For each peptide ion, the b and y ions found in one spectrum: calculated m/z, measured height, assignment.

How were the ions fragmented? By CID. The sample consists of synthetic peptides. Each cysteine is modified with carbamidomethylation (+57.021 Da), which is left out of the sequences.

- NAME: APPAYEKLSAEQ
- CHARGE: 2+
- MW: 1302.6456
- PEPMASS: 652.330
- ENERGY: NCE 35
266.1499,1% b3;
337.1870,2% b4;
347.1561,2% y3;
434.1881,2% y4;
500.2504,5% b5;
514.7742,18% b10²⁺;
547.2722,2% y5;
568.2852,24% y10²⁺;
579.2955,3% b11²⁺;
616.8115,26% y11²⁺;
629.2930,6% b6;
675.3672,3% y6;
757.3879,13% b7;
804.4098,6% y7;
870.4720,3% b8;
957.5040,5% b9;
967.4731,6% y8;
1028.5411,100% b10;
1038.5103,2% y9;
1135.5630,30% y10;
1157.5837,8% b11

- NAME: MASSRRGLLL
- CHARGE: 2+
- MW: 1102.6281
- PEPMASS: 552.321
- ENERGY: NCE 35
203.0849,15% b2;
245.1860,20% y2;
267.1287,1% b5²⁺;
290.1169,10% b3;
345.1792,21% b6²⁺;
358.2700,3% y3;
364.2505,8% y6²⁺;
373.6899,18% b7²⁺;
377.1489,8% b4;
407.7665,61% y7²⁺;
430.2320,57% b8²⁺;
451.2825,25% y8²⁺;
486.8011,100% y9²⁺;
533.2501,11% b5;
571.3926,20% y5;
689.3511,6% b6;
727.4937,1% y6;
746.3726,2% b7;
814.5258,11% y7;
859.4567,8% b8;
901.5578,3% y8;
972.5949,3% y9

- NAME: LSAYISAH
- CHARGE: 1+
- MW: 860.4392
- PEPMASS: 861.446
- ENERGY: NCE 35
272.1605,4% b3;
314.1459,71% y3;
427.2299,51% y4;
435.2238,44% b4;
548.3079,29% b5;
590.2933,56% y5;
635.3399,13% b6;
661.3304,73% y6;
706.3770,100% b7;
748.3624,18% y7

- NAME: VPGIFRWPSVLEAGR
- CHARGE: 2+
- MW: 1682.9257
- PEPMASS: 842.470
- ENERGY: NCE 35
254.1499,2% b3;
303.1775,37% y3;
367.2340,6% b4;
414.7323,2% y8²⁺;
428.7451,1% b7²⁺;
432.2201,5% y4;
514.3024,6% b5;
520.7874,4% b9²⁺;
545.3042,8% y5;
570.3217,2% b10²⁺;
585.8226,3% y10²⁺;
626.8637,4% b11²⁺;
644.3726,6% y6;
659.3568,7% y11²⁺;
670.4035,36% b6;
691.3850,6% b12²⁺;
715.8988,6% y12²⁺;
726.9036,10% b13²⁺;
731.4046,11% y7;
744.4095,32% y13²⁺;
755.4142,5% b14²⁺;
792.9359,16% y14²⁺;
828.4574,100% y8;
856.4828,9% b7;
953.5356,3% b8;
1014.5367,87% y9;
1040.5676,11% b9;
1139.6360,13% b10;
1170.6378,2% y10;
1252.7201,12% b11;
1317.7062,1% y11;
1381.7627,63% b12;
1452.7998,5% b13;
1509.8213,18% b14

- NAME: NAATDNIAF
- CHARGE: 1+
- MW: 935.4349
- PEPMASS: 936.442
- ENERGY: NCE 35
358.1721,3% b4;
473.1991,7% b5;
587.2420,7% b6;
680.3250,8% y6;
700.3260,100% b7;
751.3621,10% y7;
771.3632,85% b8;
822.3992,3% y8